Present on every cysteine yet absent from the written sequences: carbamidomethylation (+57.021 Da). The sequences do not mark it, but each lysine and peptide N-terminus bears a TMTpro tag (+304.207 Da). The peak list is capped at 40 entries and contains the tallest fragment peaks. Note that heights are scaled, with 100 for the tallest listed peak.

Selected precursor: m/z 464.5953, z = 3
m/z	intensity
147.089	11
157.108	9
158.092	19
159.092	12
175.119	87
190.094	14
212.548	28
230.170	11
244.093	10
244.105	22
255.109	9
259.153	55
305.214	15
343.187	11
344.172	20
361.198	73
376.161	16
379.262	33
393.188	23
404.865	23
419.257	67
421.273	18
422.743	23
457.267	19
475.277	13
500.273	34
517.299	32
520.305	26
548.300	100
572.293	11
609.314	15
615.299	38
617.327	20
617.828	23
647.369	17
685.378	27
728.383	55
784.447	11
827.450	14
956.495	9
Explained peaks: {"548.30": "b(2)+", "175.12": "y(1)+", "361.20": "y(2)+", "419.26": "b(1)+", "728.38": "y(5)-NH3+", "259.15": "y(3)++", "615.30": "y(4)-NH3+", "500.27": "y(3)-NH3+", "517.30": "y(3)+", "520.31": "a(2)+", "422.74": "y(6)++", "344.17": "y(2)-NH3+", "158.09": "y(1)-NH3+", "647.37": "b(3)+", "305.21": "tag ion", "827.45": "y(6)-NH3+", "159.09": "immonium W", "343.19": "y(2)-H2O+", "157.11": "y(1)-H2O+", "956.50": "y(7)-NH3+"}
ID: NEVLDRWR - 0.99
Mods: only the fixed ones
Elemental formula: C55[13C]7H99N17[15N]2O17
Explained intensity: 67%
Order not shown by the fragments: L4-D5

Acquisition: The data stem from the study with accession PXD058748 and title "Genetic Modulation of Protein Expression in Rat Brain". The origin of the sample is Rattus norvegicus. Conditions of this sample: material: whole brain. Digestion was done with trypsin. Instrument: Orbitrap Fusion (fragmentation by HCD).